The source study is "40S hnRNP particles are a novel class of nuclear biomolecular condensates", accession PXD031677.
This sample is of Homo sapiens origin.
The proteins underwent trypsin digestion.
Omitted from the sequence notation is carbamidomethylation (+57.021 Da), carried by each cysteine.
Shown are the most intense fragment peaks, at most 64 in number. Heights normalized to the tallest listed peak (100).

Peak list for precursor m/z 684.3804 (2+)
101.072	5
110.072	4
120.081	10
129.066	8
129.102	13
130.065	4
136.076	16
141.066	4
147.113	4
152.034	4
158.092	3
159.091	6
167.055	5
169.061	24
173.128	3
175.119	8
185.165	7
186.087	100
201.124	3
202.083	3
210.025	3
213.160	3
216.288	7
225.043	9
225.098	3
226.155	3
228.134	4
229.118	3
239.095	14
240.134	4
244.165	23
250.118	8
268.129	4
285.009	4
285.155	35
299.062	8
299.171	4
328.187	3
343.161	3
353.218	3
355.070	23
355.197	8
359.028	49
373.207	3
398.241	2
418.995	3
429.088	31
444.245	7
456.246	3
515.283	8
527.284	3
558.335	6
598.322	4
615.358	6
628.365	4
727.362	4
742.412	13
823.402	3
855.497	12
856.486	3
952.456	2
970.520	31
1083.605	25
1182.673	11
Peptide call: GQVLDINLAAEPK
ID confidence: very strong
Modifications: none
Chemical formula: C60H102N16O20
Theoretical neutral mass: 1366.7456 Da
Precursor mass error: +0.5 ppm
Backbone bonds with an ion: 11 of 12
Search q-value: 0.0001
Species: Homo sapiens
Residues whose order the peaks leave open: G1-Q2
Peak annotations: 101.072 -> imm Q, 129.102 -> y1-H2O, 147.113 -> y1, 158.092 -> a2, 169.061 -> b2-NH3, 185.165 -> int. VL-CO, 186.087 -> b2, 201.124 -> int. LD-CO, 213.160 -> int. VL, 226.155 -> y2-H2O, 228.134 -> int. QV, 229.118 -> int. LD, 244.165 -> y2, 268.129 -> b3-NH3, 285.155 -> b3, 299.171 -> int. NLA, 328.187 -> int. VLD, 343.161 -> int. DIN, 355.197 -> y3-H2O, 373.207 -> y3, 398.241 -> b4, 444.245 -> y4, 456.246 -> int. QVLD, 515.283 -> y5, 628.365 -> y6, 742.412 -> y7, 855.497 -> y8, 970.520 -> y9, 1083.605 -> y10, 1182.673 -> y11